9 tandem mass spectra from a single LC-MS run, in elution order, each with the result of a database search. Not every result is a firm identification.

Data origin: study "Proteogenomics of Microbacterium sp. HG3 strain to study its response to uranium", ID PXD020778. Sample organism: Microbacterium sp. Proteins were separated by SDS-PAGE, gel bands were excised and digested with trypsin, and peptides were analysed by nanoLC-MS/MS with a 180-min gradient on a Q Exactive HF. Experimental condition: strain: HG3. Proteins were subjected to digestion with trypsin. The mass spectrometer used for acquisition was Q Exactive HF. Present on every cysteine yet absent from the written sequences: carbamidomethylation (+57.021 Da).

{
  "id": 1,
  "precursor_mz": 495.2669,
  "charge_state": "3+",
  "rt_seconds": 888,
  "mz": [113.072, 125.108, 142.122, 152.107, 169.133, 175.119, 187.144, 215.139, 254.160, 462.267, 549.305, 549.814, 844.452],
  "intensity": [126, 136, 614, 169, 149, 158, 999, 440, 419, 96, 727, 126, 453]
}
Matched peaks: y1+ +R = 175.12, y4+ +VST = 462.27, y8+ = 844.45, y10++ +PR = 549.31, b2+ +LT = 215.14, a2+ = 187.14, internal PR = 254.16
Matches:
  LTGDPRPVGEVSTR - high
Mods: none | Elemental formula: C62H106N20O22 | Bonds covered: 5 of 13

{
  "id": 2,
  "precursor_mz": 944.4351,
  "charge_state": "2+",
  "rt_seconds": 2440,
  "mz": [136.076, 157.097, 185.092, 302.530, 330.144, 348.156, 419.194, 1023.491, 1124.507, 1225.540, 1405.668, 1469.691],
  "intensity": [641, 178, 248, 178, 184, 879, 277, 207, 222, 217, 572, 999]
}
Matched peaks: y10+ = 1124.51, y11+ +T = 1225.54, y13+ +PF = 1469.69, b2+ +SP = 185.09, b3+ +Y = 348.16, b4+ +A = 419.19, y13-CH4SO+ = 1405.67, b3-H2O+ = 330.14, a2+ = 157.10, imm. Y = 136.08
Matches:
  SPYAPFTTSTM[+15.9949]QQEAGR - high
Mods: oxidation on M11 | Elemental formula: C80H122N22O29S | Bonds covered: 5 of 16

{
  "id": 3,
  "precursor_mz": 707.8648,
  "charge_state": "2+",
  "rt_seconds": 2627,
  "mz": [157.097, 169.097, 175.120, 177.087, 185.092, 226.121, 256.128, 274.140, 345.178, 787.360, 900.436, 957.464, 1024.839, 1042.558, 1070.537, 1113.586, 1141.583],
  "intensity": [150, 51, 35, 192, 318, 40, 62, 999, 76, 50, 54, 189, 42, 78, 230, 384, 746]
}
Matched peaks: y2+ +SA = 177.09, y3+ +P = 274.14, y4+ +A = 345.18, b7+ = 787.36, b8+ +L = 900.44, b9+ +G = 957.46, b10+ +L = 1070.54, b11+ +A = 1141.58, y3-H2O+ = 256.13, a10+ = 1042.56, a11+ = 1113.59, internal PS-CO = 157.10, internal AP = 169.10, internal PS = 185.09
Matches:
  GTVREEDLGLAPSA - high
Mods: none | Elemental formula: C59H99N17O23 | Bonds covered: 6 of 13

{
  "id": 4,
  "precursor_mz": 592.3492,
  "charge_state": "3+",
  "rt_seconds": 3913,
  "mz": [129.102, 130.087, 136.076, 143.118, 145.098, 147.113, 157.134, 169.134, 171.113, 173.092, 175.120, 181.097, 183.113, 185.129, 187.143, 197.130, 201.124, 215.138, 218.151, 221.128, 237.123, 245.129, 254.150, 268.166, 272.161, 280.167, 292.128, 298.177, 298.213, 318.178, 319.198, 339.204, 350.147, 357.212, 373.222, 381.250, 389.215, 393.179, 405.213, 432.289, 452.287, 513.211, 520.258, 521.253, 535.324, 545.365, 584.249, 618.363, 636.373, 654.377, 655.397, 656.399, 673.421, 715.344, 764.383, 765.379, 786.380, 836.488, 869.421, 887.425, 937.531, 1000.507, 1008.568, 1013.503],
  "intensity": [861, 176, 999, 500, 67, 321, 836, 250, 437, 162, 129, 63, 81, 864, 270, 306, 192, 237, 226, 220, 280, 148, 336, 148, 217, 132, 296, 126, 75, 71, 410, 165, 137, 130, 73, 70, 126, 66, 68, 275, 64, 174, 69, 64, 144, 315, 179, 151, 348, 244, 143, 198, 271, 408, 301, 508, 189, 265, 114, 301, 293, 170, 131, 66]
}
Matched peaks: y1+ +K = 147.11, y2+ +A = 218.15, y3+ +T = 319.20, y4+ +L = 432.29, y5+ +I = 545.37, y6+ +Q = 673.42, y7+ +Y = 836.49, y8+ +T = 937.53, y9+ +A = 1008.57, b3+ +EVK = 357.21, b6+ +PVT = 654.38, y1-H2O+ = 129.10, y1-NH3+ = 130.09, y6-NH3+ = 656.40, b3-H2O+ = 339.20, b5-H2O+ = 535.32, b5-H2O++ = 268.17, b6-H2O+ = 636.37, a2+ = 201.12, internal PVT-H2O = 280.17, internal PVT = 298.18, internal TYQ = 393.18, internal YQI = 405.21, imm. Y = 136.08
Matches:
  EVKPVTIATYQILTAK - very high
Mods: none | Elemental formula: C82H139N19O24 | Bonds covered: 11 of 15

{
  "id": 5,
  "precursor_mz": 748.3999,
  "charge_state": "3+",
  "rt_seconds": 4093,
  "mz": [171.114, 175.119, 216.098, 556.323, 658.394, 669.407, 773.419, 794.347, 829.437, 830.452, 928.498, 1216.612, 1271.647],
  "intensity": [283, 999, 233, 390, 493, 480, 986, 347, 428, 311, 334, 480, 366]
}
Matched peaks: y1+ +R = 175.12, y6+ = 658.39, y7+ +D = 773.42, y11+ = 1216.61, b5+ = 556.32, b6+ +I = 669.41, b7+ +C = 829.44, b8+ +V = 928.50, b11+ +VED = 1271.65, internal VA = 171.11, internal SQ = 216.10
Matches:
  RSQALICVVEDAKDVAAIER - moderate
  RNATLICVVEDAKDVAAIER - very low

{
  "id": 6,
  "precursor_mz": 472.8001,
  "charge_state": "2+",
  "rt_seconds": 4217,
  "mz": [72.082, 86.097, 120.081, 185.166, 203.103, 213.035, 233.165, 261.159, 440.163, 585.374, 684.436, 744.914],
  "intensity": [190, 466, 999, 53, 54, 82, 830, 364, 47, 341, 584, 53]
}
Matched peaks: y2+ +PS = 203.10, y5+ +LLR = 585.37, y6+ +V = 684.44, b2+ +FL = 261.16, a2+ = 233.17, imm. V = 72.08, imm. L/I = 86.10, imm. F = 120.08
Matches:
  FLVLLRPS - high
Mods: none | Elemental formula: C46H77N11O10 | Bonds covered: 3 of 7

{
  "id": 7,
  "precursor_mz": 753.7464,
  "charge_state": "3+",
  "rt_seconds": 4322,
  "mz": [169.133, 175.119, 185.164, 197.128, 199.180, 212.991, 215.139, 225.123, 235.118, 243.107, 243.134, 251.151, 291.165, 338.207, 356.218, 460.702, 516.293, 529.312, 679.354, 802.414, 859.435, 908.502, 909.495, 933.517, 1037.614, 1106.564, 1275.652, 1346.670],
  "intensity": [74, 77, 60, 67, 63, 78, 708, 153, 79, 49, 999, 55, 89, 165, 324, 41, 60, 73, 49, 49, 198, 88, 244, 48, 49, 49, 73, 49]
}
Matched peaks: y3+ +SGK = 291.17, y8+ = 802.41, y9+ +G = 859.44, y13+ = 1275.65, y14+ +A = 1346.67, b2+ +EL = 243.13, b3+ +I = 356.22, b2-H2O+ = 225.12, b3-H2O+ = 338.21, a2+ = 215.14, internal PV-CO = 169.13, internal PV = 197.13, internal PH = 235.12, internal HL = 251.15, internal PPHLA = 516.29, internal PPHLAY = 679.35
Matches:
  ELIIPPHLAYGPVGGGHFLSGK - high
Mods: none | Elemental formula: C107H163N27O27 | Bonds covered: 7 of 21

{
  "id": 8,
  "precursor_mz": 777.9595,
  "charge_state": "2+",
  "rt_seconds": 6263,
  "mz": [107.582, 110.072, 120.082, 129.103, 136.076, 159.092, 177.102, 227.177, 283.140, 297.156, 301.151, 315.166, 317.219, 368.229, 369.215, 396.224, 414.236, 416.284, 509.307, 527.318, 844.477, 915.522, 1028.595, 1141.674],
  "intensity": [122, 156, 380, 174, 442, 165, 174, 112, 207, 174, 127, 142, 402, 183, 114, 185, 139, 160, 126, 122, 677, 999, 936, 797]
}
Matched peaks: y3+ +GLK = 317.22, y4+ +V = 416.28, y8+ = 844.48, y9+ +A = 915.52, y10+ +L = 1028.60, y11+ +L = 1141.67, b4+ = 301.15, b5+ +I = 414.24, b6+ +L = 527.32, b4-H2O+ = 283.14, b5-H2O+ = 396.22, b6-H2O+ = 509.31, a2+ = 129.10, internal IL = 227.18, internal GGSI = 315.17
Matches:
  VGGSILLAGEELVGLK - high
Mods: none | Elemental formula: C70H123N17O22 | Bonds covered: 7 of 15

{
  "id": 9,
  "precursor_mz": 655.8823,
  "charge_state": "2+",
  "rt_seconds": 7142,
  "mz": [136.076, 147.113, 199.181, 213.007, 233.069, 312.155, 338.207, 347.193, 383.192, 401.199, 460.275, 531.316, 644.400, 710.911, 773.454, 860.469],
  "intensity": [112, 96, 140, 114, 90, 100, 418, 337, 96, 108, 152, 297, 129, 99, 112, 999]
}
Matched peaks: y1+ +K = 147.11, y3+ +AE = 347.19, y4+ +L = 460.28, y5+ +A = 531.32, y6+ +L = 644.40, y7+ +E = 773.45, y8+ +S = 860.47, b3+ +[-17.0265]-QIL = 338.21
Matches:
  [-17.0265]-QILISELALAEK - very high
Mods: cyclisation to pyroglutamate on the N-terminus | Elemental formula: C60H103N13O19 | Bonds covered: 8 of 11